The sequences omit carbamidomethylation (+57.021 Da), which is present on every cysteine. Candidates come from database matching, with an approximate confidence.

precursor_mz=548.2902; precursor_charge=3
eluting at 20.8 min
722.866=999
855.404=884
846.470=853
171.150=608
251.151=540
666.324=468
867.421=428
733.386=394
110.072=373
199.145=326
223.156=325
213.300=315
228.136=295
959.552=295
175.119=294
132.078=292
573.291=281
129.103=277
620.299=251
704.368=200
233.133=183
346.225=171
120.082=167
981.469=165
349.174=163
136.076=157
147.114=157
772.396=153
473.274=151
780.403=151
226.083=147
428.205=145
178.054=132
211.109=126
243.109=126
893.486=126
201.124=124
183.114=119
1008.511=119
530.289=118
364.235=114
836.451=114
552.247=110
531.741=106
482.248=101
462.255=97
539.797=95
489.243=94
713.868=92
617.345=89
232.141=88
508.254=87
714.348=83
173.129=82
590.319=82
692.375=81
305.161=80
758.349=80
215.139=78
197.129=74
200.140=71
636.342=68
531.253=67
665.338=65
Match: VVLGEHDIYKQEGR
Probability: 0.99
Also possible: none in contention
PTMs: none | Theoretical neutral mass: 1641.8475 Da | Matched intensity: 33% | Species: Danio rerio | Measured neutral mass: 1641.849 Da | Residues the ladder does not order: G4-E5, Q11-E12
Labelled peaks: imm(H) = 110.072, imm(Y) = 136.076, a2 = 171.150, y1 = 175.119, b2 = 199.145, y2 = 232.141, y12^3 = 482.248, y4 = 489.243, y9^2 = 573.291, y5 = 617.345, y11^2 = 666.324, y12-17^2 = 714.348, y12^2 = 722.866, y13^2 = 772.396, y6 = 780.403, y7 = 893.486, y8 = 1008.511
Probably co-isolated: LNYNQISDK, 2+, precursor 547.78. Ions: y1 = 147.114, b2 = 228.136, y3 = 349.174, y4 = 462.255, y5 = 590.319, y7 = 867.421, y8 = 981.469

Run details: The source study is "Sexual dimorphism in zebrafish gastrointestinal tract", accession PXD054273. This one is from Danio rerio. Recorded for this sample: material: gastrointestinal tract. Proteolysis: trypsin. The instrument was Q Exactive HF, and the fragmentation method was HCD.